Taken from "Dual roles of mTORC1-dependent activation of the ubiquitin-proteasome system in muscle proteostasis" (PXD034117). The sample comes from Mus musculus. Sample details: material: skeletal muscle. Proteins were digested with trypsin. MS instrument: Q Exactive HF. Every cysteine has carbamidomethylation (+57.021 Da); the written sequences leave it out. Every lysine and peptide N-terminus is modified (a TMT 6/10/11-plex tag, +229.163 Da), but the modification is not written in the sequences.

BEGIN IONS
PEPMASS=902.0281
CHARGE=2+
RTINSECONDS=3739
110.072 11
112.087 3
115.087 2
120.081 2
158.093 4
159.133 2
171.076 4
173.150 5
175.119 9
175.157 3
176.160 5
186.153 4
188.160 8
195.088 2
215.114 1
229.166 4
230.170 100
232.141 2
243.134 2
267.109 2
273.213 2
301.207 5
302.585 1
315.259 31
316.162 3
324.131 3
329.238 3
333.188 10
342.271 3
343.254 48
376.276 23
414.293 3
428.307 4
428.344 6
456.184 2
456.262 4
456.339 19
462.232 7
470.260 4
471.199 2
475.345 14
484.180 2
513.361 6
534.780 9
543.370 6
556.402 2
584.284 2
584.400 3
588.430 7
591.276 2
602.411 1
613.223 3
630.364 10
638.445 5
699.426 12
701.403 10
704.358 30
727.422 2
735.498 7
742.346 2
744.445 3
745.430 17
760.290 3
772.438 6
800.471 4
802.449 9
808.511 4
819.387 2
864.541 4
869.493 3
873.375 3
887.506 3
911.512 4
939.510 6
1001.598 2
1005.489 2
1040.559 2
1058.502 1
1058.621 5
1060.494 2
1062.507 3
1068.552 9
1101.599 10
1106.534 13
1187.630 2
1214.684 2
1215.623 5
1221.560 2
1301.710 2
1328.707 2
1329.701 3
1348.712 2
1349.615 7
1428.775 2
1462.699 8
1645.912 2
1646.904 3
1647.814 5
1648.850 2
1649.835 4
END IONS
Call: LISSDGHEFIVK
Confidence in the match: almost certain
Modifications: only the fixed ones | Molecular formula: C77[13C]8H137N17[15N]2O23 | Calculated monoisotopic mass: 1802.0344 Da | Share of listed intensity explained: 55% | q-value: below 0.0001 | From protein: Elongin-C (Eloc, P83940) | Organism: Mus musculus | Observed mass: 1802.042 Da
Labelled peaks:
| m/z | ion |
|---|---|
| 110.07 | Imm-H |
| 120.08 | Imm-F |
| 230.17 | tag ion |
| 315.26 | a1 |
| 324.13 | int. GHE |
| 343.25 | b1 |
| 376.28 | y1 |
| 428.34 | a2 |
| 456.34 | b2 |
| 470.26 | b7^2 |
| 471.20 | int. GHEF |
| 475.35 | y2 |
| 534.78 | b8^2 |
| 543.37 | b3 |
| 588.43 | y3 |
| 727.42 | b5-H2O |
| 735.50 | y4 |
| 745.43 | b5 |
| 802.45 | b6 |
| 864.54 | y5 |
| 911.51 | a7 |
| 939.51 | b7 |
| 1001.60 | y6 |
| 1040.56 | a8 |
| 1058.62 | y7 |
| 1068.55 | b8 |
| 1187.63 | a9 |
| 1215.62 | b9 |
| 1328.71 | b10 |
| 1329.70 | y10-H2O |
Apparently also in the isolation window: ILGADTSVDLEETGR [z=2] - y1 175.12, y2 232.14, y3 333.19, y4 462.23, b3 513.36, b4 584.40, y5 591.28, b5 699.43, y6 704.36, b6 800.47, y7 819.39, b7 887.51, y9 1005.49, b9 1101.60, y10 1106.53, b10 1214.68, y11 1221.56, y13 1349.62, y14 1462.70